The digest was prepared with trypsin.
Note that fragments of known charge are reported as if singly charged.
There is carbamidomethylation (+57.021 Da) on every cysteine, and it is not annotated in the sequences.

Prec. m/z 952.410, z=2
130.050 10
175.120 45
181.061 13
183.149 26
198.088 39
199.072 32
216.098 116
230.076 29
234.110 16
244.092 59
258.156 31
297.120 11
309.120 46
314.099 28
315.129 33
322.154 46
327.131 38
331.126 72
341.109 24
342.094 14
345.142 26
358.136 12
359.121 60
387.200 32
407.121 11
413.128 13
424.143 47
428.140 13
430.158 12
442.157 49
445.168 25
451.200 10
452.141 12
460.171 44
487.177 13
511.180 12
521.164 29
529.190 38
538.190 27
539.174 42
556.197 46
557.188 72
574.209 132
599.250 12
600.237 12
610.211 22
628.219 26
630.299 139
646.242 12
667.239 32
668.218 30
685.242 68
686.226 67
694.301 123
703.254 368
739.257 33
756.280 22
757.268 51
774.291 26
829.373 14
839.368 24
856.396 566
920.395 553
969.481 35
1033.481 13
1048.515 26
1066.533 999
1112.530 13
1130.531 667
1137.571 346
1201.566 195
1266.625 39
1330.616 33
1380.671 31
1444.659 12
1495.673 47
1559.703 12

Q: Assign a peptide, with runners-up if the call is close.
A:
  [Acetyl]-SSQDNEAPLPEGWEM[Oxidation]R | 99%

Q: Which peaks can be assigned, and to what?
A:
130.050	b1
175.120	y1
198.088	int(SQ-H2O)
199.072	b2-H2O
216.098	int(SQ)
230.076	int(DN)
244.092	int(QD)
258.156	y2-CH4SO
297.120	int(NEA-H2O)
315.129	int(NEA)
322.154	y2
327.131	b3-H2O
331.126	int(SQD)
341.109	int(DNE-H2O)
345.142	b3
358.136	int(QDN)
359.121	int(DNE)
387.200	y3-CH4SO
430.158	int(DNEA)
442.157	b4-H2O
445.168	int(SQDN)
451.200	y3
460.171	b4
487.177	int(QDNE)
556.197	b5-H2O
557.188	b5-NH3
574.209	b5
599.250	int(PEGWE)
630.299	y5-CH4SO
685.242	b6-H2O
686.226	b6-NH3
694.301	y5
703.254	b6
756.280	b7-H2O
757.268	b7-NH3
774.291	b7
856.396	y7-CH4SO
920.395	y7
969.481	y8-CH4SO
1033.481	y8
1066.533	y9-CH4SO
1112.530	y9-H2O
1130.531	y9
1137.571	y10-CH4SO
1201.566	y10
1330.616	y11
1444.659	y12
1559.703	y13

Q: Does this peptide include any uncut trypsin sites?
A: None were missed.